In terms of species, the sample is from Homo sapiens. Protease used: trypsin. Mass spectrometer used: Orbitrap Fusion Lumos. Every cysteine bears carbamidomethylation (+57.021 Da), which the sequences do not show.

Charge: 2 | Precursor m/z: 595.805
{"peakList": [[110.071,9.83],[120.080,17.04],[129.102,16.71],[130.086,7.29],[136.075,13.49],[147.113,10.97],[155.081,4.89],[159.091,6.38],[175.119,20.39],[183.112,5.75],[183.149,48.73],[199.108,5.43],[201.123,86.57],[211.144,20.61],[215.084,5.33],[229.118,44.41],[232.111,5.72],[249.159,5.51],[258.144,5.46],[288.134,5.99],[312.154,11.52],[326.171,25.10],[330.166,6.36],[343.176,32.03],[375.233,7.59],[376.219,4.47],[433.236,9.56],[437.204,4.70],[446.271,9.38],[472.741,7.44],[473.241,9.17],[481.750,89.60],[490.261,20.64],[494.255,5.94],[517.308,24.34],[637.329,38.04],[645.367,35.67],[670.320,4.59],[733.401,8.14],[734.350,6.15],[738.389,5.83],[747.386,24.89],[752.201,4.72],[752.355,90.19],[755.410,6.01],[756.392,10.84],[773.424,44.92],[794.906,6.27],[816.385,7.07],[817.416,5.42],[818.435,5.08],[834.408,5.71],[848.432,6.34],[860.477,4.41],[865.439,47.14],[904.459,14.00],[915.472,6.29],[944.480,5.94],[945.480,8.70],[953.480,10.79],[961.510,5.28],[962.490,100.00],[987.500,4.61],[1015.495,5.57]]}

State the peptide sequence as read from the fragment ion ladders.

The precursor at m/z 595.805, charge 2+, has a neutral mass of 1189.595 Da.

y ions, from the C-terminus, starting at water plus a proton (19.018):
y1 147.113: +128.095 = K
y3 376.219: +229.106 = maybe Q + T; order not shown
y4 433.236: +57.017 = G
y5 490.261: +57.025 = G
y6 637.329: +147.068 = F
y7 752.355: +115.026 = D
y8 865.439: +113.084 = L/I
y9 962.490: +97.051 = P
Last y -> MH+ (whole peptide): 228.11 = maybe D + L/I, or E + V, or M + P; order not shown

The b ladder begins at 1.007 (a proton) and is read from the N-terminus:
b2 229.118: +228.111 = maybe D + L/I, or E + V, or M + P; order not shown
b3 326.171: +97.053 = P

Putting the steps together: (228.111 Da)PLDFGG(229.106 Da)K. This is not a full sequence. Leu and Ile weigh the same, so both are written L.

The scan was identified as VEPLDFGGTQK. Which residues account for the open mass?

VE accounts for the 228.111 gap (calc. 228.111).
TQ accounts for the 229.106 gap (calc. 229.106).
The whole peptide comes to 1189.598 Da, against 1189.595 measured.

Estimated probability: 99%
Labelled peaks: 147.113: y1, 376.219: y3, 433.236: y4, 490.261: y5, 637.329: y6, 752.355: y7, 865.439: y8, 962.490: y9, 481.750: y9²⁺, 229.118: b2, 326.171: b3, 129.102: y1-H2O, 130.086: y1-NH3, 258.144: y2-NH3, 734.350: y7-H2O, 944.480: y9-H2O, 472.741: y9-H2O²⁺, 201.123: a2, 183.149: PL-CO internal, 211.144: PL internal, 473.241: PLDF internal, 120.080: immonium F